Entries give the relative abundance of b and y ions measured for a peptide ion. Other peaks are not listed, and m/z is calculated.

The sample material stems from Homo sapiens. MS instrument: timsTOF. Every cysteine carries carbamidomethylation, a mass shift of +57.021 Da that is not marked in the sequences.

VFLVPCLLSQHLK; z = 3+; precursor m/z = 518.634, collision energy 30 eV
260.197 999 y(2)
360.228 315 b(3)
397.256 212 y(3)
459.297 406 b(4)
525.314 351 y(4)
548.303 993 y(9)++
597.837 557 y(10)++
612.346 466 y(5)
654.379 406 y(11)++
725.430 375 y(6)
829.464 291 b(7)
838.515 369 y(7)
998.545 333 y(8)
1095.598 436 y(9)

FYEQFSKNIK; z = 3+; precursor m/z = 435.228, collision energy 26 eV
311.139 557 b(2)
374.240 520 y(3)
432.751 823 y(7)++
497.272 605 y(8)++
568.240 999 b(4)
578.803 315 y(9)++
579.285 418 b(9)++
864.494 363 y(7)
993.536 194 y(8)

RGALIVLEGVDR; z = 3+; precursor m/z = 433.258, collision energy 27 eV
285.167 924 b(3)
389.214 495 y(3)
398.251 430 b(4)
446.236 999 y(4)
455.279 644 b(9)++
511.335 654 b(5)
575.278 588 y(5)
610.404 486 b(6)
688.362 495 y(6)
723.488 821 b(7)
787.431 663 y(7)

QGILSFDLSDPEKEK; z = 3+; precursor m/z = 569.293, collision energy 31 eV
276.155 680 y(2)
299.171 255 b(3)
315.676 393 y(5)++
404.250 235 y(3)
412.255 200 b(4)
416.706 403 y(7)++
473.248 322 y(8)++
499.287 161 b(5)
530.761 441 y(9)++
533.293 216 y(4)
604.296 242 y(10)++
630.346 999 y(5)
647.812 835 y(11)++
704.354 303 y(12)++
745.373 383 y(6)
760.896 329 y(13)++
761.383 445 b(7)
789.406 306 y(14)++
832.405 200 y(7)
874.467 329 b(8)
945.489 316 y(8)
961.499 210 b(9)
1060.516 148 y(9)
1207.584 351 y(10)

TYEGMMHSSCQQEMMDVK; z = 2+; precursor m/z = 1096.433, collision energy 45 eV
246.181 408 y(2)
361.208 754 y(3)
492.249 496 y(4)
582.223 306 b(5)
713.263 517 b(6)
850.322 394 b(7)
937.354 231 b(8)
1024.386 340 b(9)
1168.479 999 y(9)
1184.417 285 b(10)
1255.512 353 y(10)
1479.603 584 y(12)

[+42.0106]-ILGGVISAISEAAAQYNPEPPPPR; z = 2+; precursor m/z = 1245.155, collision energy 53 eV
383.229 999 b(4)
482.297 609 b(5)
563.330 247 y(5)
595.381 533 b(6)
682.413 676 b(7)
903.468 380 y(8)
953.567 371 b(10)
1066.532 457 y(9)
1153.646 323 b(12)
1194.590 619 y(10)
1336.664 552 y(12)

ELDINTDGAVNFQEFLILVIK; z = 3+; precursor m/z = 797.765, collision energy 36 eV
358.161 999 b(3)
471.245 620 b(4)
551.847 930 y(9)++
585.433 643 y(5)
625.381 781 y(10)++
686.336 666 b(6)
698.517 448 y(6)
801.362 815 b(7)
845.586 712 y(7)
929.421 861 b(9)
974.628 459 y(8)
1102.687 792 y(9)
1142.532 609 b(11)
1249.755 425 y(10)

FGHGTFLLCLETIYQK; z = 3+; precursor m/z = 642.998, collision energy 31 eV
342.156 434 b(3)
399.178 434 b(4)
437.235 898 b(8)++
438.235 268 y(3)
500.225 351 b(5)
517.250 250 b(9)++
527.766 369 y(8)++
551.319 500 y(4)
573.792 743 b(10)++
638.313 619 b(11)++
647.294 410 b(6)
652.366 755 y(5)
714.384 369 y(11)++
760.378 571 b(7)
781.409 999 y(6)
873.462 172 b(8)
894.493 815 y(7)
1033.492 333 b(9)
1054.524 488 y(8)
1146.576 571 b(10)
1167.608 399 y(9)
1275.619 208 b(11)